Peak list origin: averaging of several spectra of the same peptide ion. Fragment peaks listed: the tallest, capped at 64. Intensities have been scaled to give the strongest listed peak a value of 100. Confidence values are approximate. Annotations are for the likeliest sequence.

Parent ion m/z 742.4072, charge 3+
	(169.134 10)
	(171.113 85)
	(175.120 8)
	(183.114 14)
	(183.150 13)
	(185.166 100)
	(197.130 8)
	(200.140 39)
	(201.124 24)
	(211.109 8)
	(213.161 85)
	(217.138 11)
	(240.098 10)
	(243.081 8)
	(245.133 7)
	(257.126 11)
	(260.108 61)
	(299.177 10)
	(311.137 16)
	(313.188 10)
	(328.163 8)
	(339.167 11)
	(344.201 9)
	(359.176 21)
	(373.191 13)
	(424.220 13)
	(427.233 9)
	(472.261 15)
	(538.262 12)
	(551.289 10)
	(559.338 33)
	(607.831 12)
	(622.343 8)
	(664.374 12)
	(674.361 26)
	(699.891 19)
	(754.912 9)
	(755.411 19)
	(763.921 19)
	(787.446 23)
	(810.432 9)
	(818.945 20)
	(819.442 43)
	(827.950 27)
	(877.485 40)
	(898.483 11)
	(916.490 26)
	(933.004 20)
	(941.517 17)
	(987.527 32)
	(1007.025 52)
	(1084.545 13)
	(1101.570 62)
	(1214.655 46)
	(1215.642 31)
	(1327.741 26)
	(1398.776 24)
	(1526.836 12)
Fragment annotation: 559.338: y4, 674.361: y5, 787.446: y6, 916.490: y7, 987.527: y8, 1101.570: y9, 551.289: y9^2+, 1214.655: y10, 607.831: y10^2+, 1327.741: y11, 664.374: y11^2+, 1398.776: y12, 699.891: y12^2+, 1526.836: y13, 763.921: y13^2+, 827.950: y14^2+, 877.485: y15^2+, 941.517: y16^2+, 213.161: b2, 344.201: b3, 472.261: b4, 898.483: b8, 1084.545: y9-NH3, 754.912: y13-H2O^2+, 755.411: y13-NH3^2+, 818.945: y14-H2O^2+, 819.442: y14-NH3^2+, 933.004: y16-NH3^2+, 185.166: a2, 217.138: int LM-CO, 245.133: int LM, 257.126: int QQ, 260.108: int MQ, 299.177: int LNA, 313.188: int QAL, 328.163: int QQA, 359.176: int MQV, 373.191: int LMQ, 427.233: int VQQA, 1215.642: y10 M+1
Candidate: VLMQVQQALLNAEIDQQRK (99%)
Molecular formula: C95H165N29O30S
Theoretical neutral mass: 2224.1998 Da
Matched intensity: 74%
Residues whose order the peaks leave open: V1-L2, Q16-K19

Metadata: The sample was prepared from Escherichia coli. These are HCD spectra.